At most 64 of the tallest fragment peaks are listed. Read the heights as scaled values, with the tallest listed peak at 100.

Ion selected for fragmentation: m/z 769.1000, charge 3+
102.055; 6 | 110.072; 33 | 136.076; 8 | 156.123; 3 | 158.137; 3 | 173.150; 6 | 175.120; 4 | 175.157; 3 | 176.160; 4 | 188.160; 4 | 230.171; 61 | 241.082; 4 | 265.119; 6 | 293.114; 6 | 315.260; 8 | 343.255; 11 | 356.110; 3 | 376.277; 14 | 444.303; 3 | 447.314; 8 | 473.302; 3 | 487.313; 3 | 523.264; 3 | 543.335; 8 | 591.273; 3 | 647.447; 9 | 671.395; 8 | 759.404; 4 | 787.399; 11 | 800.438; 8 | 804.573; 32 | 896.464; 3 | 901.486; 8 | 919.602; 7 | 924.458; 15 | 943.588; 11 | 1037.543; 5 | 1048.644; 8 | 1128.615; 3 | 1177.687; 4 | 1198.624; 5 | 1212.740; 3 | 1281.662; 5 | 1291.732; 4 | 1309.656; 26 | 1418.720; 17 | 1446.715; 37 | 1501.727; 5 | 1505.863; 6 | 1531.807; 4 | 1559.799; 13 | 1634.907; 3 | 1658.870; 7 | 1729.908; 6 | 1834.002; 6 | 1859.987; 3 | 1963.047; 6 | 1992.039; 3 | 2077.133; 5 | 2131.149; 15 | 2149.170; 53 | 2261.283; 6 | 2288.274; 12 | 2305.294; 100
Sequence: (tmt)-LEAQETLNEEDK(tmt)AK(tmt)
Confidence: 0.99
Theoretical neutral mass: 2304.2781 Da; Precursor mass error: +0.0 ppm; Protein: Bromodomain adjacent to zinc finger domain protein 2A (BAZ2A, Q9UIF9); Residues: 696-709; Protein's organism: Homo sapiens; Order taken from the database: none
Peak annotations:
| m/z | ion |
|---|---|
| 102.055 | Imm-E |
| 230.171 | intact tag |
| 315.260 | a1 |
| 343.255 | b1 |
| 376.277 | y1 |
| 444.303 | a2 |
| 447.314 | y2 |
| 543.335 | b3 |
| 671.395 | b4 |
| 800.438 | b5 |
| 804.573 | y3 |
| 901.486 | b6 |
| 919.602 | y4 |
| 1048.644 | y5 |
| 1128.615 | b8 |
| 1177.687 | y6 |
| 1291.732 | y7 |
| 1501.727 | b11 |
| 1505.863 | y9 |
| 1634.907 | y10 |
| 1834.002 | y12 |
| 1963.047 | y13 |
| 2305.294 | p |

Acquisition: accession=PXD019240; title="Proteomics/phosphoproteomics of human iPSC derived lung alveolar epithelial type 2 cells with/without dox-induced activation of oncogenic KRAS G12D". Species of origin: Homo sapiens. Experimental condition: strain: iPSC line with NKX2-1 GFP and SFTPC tdTomato reporters; material: iPSC-derived alveolar epithelial type 2 cells; genotype: doxycycline-inducible KRAS G12D in AAVS1; extract: whole proteome; tmt mix: doxycycline vs vehicle. Digestion was done with trypsin. MS/MS acquired on Q Exactive HF-X. Peaks come from MaxQuant's processed lists, in which most multiply charged fragments are given as 1+.